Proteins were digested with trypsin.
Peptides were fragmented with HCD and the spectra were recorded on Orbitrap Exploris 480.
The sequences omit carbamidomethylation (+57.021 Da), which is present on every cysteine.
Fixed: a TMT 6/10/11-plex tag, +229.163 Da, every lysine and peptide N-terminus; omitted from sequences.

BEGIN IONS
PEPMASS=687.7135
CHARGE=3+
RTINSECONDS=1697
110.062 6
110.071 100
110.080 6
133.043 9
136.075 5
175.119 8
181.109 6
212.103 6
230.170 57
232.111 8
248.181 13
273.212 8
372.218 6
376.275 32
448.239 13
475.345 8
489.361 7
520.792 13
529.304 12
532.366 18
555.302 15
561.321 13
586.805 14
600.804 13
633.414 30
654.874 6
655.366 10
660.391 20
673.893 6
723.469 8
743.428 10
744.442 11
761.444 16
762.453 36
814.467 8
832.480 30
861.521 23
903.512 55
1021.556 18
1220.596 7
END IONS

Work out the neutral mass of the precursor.
Taking the proton mass 1.00728 off the m/z and then multiplying by 3 gives 2060.119 Da.

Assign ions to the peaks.
376.275	y_1 +K
475.345	y_2 +V
532.366	y_3 +G
633.414	y_4 +T
762.453	y_5 +E
861.521	y_6 +V
1021.556	y_7 +C
448.239	b_1 +W(diox)
561.321	b_2 +I
660.391	b_3 +V
761.444	b_4 +T
832.480	b_5 +A
903.512	b_6 +A
520.792	b_7^2 +H
600.804	b_8^2 +C
744.442	y_5-18
743.428	b_4-18
814.467	b_5-18
110.071	imm H
133.043	imm C(cam)
230.170	whole tag

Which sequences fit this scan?
W(diox)IVTAAHCVETGVK - high

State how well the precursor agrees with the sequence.
Referenced to the computed m/z of 687.7116, the error is +2.7 ppm.

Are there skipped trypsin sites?
Zero missed sites.